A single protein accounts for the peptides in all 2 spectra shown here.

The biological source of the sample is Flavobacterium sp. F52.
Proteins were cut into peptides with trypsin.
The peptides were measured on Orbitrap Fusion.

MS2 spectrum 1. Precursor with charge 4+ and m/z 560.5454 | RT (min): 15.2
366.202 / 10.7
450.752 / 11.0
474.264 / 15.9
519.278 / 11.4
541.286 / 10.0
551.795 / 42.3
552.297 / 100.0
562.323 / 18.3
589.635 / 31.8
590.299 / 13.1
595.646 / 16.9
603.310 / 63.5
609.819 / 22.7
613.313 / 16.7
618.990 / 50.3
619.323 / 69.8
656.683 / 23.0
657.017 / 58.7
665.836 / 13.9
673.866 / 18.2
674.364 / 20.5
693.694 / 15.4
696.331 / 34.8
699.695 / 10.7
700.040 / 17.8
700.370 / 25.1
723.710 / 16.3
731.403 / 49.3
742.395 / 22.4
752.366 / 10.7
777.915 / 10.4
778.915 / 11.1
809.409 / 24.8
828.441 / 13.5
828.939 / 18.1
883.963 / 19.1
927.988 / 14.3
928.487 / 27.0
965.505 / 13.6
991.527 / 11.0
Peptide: AAEIAQTAHKN[Deamidated]GTTLKEEAVR
Reliability: strong, 95%
Identified fragments: y10++ at 552.297; y17+++ isotope at 619.323; y5 at 603.310; y17+++ at 618.990; y6 at 731.403; y17++ isotope at 928.487; y18+++ at 656.683; y11++ at 609.819; y13++ at 742.395; y12++ isotope at 674.364; y16-NH3++ at 883.963; y12++ at 673.866; y15++ isotope at 828.939; y4 at 474.264; y17++ at 927.988; y15++ at 828.441; y6++ at 366.202; y19+++ at 699.695; y14++ at 777.915

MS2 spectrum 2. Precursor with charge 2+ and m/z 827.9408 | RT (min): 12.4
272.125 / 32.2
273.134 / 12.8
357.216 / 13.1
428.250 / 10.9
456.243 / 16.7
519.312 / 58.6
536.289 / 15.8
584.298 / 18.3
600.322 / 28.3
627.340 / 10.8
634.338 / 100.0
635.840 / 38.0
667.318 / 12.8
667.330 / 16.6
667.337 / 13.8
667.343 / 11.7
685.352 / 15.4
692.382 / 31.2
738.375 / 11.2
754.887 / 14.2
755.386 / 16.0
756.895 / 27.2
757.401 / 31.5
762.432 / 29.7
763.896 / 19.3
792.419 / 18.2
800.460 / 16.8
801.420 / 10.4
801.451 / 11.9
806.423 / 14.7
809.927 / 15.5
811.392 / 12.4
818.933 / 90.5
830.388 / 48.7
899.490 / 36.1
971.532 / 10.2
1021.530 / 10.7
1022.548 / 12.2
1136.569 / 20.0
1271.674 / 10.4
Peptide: AAEIAQTAHKN[Deamidated]GTTLK
Reliability: very strong, 99%
Identified fragments: y6 at 634.338; prec-H2O++ at 818.933; y5 at 519.312; y12++ at 635.840; y8 at 899.490; b3 at 272.125; y14++ isotope at 757.401; y13++ at 692.382; y7 at 762.432; y11++ at 600.322; y14++ at 756.895; b11 at 1136.569; b6 at 584.298; y15++ at 792.419; b5 at 456.243; b15++ isotope at 755.386; y10++ at 536.289; b7 at 685.352; b15++ at 754.887; b7-H2O at 667.343; b8-H2O at 738.375; a5 at 428.250; b10 at 1021.530

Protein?
Fumarate hydratase class II (fumC, A0ABY0LU02, Flavobacterium anhuiense).

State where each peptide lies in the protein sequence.
AAEIAQTAHKNGTTLK (422-437), AAEIAQTAHKNGTTLKEEAVR (422-442).

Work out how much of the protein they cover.
Sequence coverage: 21/461 residues, 5%.